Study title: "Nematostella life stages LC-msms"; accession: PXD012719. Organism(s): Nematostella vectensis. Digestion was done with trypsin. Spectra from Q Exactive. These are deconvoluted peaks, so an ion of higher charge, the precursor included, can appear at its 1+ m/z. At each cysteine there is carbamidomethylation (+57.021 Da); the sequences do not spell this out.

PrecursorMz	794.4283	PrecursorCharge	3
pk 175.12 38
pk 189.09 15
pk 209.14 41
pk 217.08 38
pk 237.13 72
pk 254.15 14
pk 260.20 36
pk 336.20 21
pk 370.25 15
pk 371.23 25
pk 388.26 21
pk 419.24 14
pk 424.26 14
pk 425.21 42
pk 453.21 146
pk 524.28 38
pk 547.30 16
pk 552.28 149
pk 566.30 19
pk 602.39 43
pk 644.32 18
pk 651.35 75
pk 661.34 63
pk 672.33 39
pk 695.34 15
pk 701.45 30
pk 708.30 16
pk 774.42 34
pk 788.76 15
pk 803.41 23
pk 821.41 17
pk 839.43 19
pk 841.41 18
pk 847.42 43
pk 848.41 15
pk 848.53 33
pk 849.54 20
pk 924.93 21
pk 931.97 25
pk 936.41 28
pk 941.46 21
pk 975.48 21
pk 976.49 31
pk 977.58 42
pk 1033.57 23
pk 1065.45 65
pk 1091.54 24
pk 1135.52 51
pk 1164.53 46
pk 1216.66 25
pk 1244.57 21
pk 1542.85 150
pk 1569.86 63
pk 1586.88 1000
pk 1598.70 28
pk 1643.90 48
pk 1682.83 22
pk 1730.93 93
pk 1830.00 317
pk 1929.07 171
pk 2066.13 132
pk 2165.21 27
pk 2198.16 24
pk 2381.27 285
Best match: SEVHVVSTPTKD(-h2o)AAEFVTIQLK, 75% or SEVHVVSTPT(-h2o)KDAAEFVTIQLK, 5%
Matched peaks (top candidate): 189.09 a2, 209.14 int(VH-CO), 217.08 b2, 237.13 int(VH), 260.20 y2, 336.20 int(VHV), 370.25 y3-H2O, 371.23 y3-NH3, 388.26 y3, 425.21 a4, 453.21 b4, 524.28 a5, 552.28 b5, 566.30 int(PTKD(-h2o)AA), 602.39 y5, 651.35 b6, 701.45 y6, 821.41 b8-H2O, 839.43 b8, 848.53 y7, 931.97 b18-H2O 2+, 1033.57 y19 2+, 1216.66 y11, 1542.85 y14, 1643.90 y15, 1730.93 y16, 1830.00 y17, 1929.07 y18, 2066.13 y19, 2165.21 y20, 2381.27 precursor